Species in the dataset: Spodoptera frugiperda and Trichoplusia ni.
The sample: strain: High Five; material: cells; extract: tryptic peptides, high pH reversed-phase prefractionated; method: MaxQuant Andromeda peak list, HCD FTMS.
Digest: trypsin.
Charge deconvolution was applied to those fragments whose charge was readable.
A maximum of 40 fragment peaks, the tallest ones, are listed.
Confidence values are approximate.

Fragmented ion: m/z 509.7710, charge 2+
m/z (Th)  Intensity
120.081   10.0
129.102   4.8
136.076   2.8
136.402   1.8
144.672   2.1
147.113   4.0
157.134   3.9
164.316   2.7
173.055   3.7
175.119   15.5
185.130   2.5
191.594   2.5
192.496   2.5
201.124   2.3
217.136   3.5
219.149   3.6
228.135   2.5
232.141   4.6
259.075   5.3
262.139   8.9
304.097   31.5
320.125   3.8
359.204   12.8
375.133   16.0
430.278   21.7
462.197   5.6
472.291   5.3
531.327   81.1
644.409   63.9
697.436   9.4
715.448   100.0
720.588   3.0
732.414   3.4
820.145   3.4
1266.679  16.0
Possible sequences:
1) DGMALTGVVR: near certain, 99%
PTMs: none
Matched intensity: 75%
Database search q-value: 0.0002
Source protein: S1 RNA-binding domain-containing protein 1 (LOC113491681, A0A7E5V8H5)
Residues: 736-745
Protein's organism: Trichoplusia ni
Observed mass: 1017.527 Da
Identified fragments: 175.119 -> y1, 430.278 -> y4, 531.327 -> y5, 644.409 -> y6, 715.448 -> y7, 173.055 -> b2, 304.097 -> b3, 375.133 -> b4, 697.436 -> y7-H2O, 157.134 -> internal-AL-CO, 185.130 -> internal-AL